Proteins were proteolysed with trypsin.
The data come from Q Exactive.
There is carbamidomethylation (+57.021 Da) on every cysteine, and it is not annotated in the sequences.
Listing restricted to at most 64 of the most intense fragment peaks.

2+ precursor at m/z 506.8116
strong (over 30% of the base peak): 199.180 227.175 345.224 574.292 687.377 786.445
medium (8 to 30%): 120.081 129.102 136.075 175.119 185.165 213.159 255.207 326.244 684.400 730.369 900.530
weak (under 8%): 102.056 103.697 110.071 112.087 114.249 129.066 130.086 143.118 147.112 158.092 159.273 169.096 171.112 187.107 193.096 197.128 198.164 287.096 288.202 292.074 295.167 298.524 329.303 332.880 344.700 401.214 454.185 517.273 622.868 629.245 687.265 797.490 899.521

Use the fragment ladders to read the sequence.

From precursor m/z 506.8116 and charge 2+, the neutral mass comes to 1011.609 Da.

The y-ion series, read from the C-terminus, with a start of 19.018 (water plus a proton):
y1 175.119: +156.101 = R
y2 288.202: +113.083 = L/I
y3 345.224: +57.022 = G
y5 517.273: +172.049 = a mass that would fit D + G
y6 574.292: +57.019 = G
y7 687.377: +113.085 = L/I
y8 786.445: +99.068 = V
y9 899.521: +113.076 = L/I
From the end of the y ladder to the whole peptide (MH+): 113.09 = L/I

The b series is read from the N-terminus and starts from a proton (1.007):
b2 227.175: +226.168 = tentatively L/I + L/I
b3 326.244: +99.069 = V

These steps get as far as LLVLG<172.049>GLR, leaving the gaps open. Each L may be isoleucine.

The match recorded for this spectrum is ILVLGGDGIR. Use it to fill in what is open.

172.049 Da is GD, whose residues add up to 172.048.
The peptide's calculated mass is 1011.608 Da.

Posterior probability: 0.99
Interpreted peaks:
| m/z | ion |
|---|---|
| 112.087 | immonium R-NH3 |
| 143.118 | int. LG-CO |
| 158.092 | y1-NH3 |
| 171.112 | int. LG |
| 175.119 | y1 |
| 185.165 | int. LV-CO |
| 199.180 | a2 |
| 213.159 | int. LV |
| 227.175 | b2 |
| 287.096 | int. GGDG |
| 288.202 | y2 |
| 326.244 | b3 |
| 345.224 | y3 |
| 517.273 | y5 |
| 574.292 | y6 |
| 687.377 | y7 |
| 786.445 | y8 |
| 899.521 | y9 |